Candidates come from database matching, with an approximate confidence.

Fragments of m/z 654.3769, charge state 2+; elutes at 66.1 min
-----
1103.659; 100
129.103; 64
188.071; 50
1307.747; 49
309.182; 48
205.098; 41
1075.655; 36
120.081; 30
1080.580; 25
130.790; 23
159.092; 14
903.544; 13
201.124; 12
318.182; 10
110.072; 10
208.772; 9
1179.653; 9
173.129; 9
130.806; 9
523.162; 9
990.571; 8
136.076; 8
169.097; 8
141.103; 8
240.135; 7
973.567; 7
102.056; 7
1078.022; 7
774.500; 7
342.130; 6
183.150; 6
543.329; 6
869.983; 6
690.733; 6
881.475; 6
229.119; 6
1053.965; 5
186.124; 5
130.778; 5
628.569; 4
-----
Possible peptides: {"KVKRYVESLW": "almost certain"}
Chemical formula: C62H98N16O15 | Calculated mass: 1306.7398 Da | Bonds covered: 6 of 9 | Species: Homo sapiens | Precursor neutral mass: 1306.739 Da
Peak labels:
205.10 y1 +W
318.18 y2 +L
1080.58 y8
1179.65 y9 +V
774.50 b6
903.54 b7 +E
990.57 b8 +S
1103.66 b9 +L
543.33 b9-H2O++
1307.75 precursor
102.06 immonium E
136.08 immonium Y
159.09 immonium W

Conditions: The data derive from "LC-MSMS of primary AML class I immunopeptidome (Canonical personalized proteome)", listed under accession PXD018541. Sample: Homo sapiens. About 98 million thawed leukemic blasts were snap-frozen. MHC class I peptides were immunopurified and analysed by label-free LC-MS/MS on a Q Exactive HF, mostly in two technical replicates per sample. Sample details: material: leukemic blasts; clinical group: acute myeloid leukemia; extract: MHC class I peptides. The peptides were analyzed without enzymatic digestion. Acquired on Q Exactive HF.